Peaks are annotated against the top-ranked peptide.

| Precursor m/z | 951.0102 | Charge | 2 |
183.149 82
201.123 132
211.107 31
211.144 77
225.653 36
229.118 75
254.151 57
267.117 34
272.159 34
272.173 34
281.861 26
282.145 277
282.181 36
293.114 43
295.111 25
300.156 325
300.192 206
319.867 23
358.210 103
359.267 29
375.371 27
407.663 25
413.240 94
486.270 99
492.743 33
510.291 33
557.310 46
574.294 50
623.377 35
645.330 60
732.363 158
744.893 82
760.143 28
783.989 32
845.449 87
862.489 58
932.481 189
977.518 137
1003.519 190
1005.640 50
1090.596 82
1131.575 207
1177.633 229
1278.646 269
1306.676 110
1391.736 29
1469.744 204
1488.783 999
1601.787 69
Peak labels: 272.173: y2, 574.294: y5, 645.330: y6, 732.363: y7, 845.449: y8, 932.481: y9, 1003.519: y10, 1131.575: y11, 1278.646: y12, 1391.736: y13, 1488.783: y14, 744.893: y14 2+, 229.118: b2, 300.156: b3, 413.240: b4, 510.291: b5, 623.377: b6, 211.107: b2-H2O, 282.145: b3-H2O, 201.123: a2, 272.159: a3, 183.149: int. LP-CO, 211.144: int. LP, 282.181: int. ALP, 358.210: int. PIF, 486.270: int. PIFQ, 557.310: int. PIFQA
Best hit: (fo)-LSALPIFQASLSASQSPR, 0.80; else LS(fo)ALPIFQASLSASQSPR, 0.05
Protein match: Nucleoporin NUP82 (NUP82, P40368)
Observed mass: 1900.006 Da

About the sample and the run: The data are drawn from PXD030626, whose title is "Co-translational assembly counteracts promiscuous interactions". The sample derives from Saccharomyces cerevisiae. Digested with trypsin. The instrument was Orbitrap Fusion Lumos. Where isotope peaks gave a fragment's charge, it was converted to its singly charged m/z.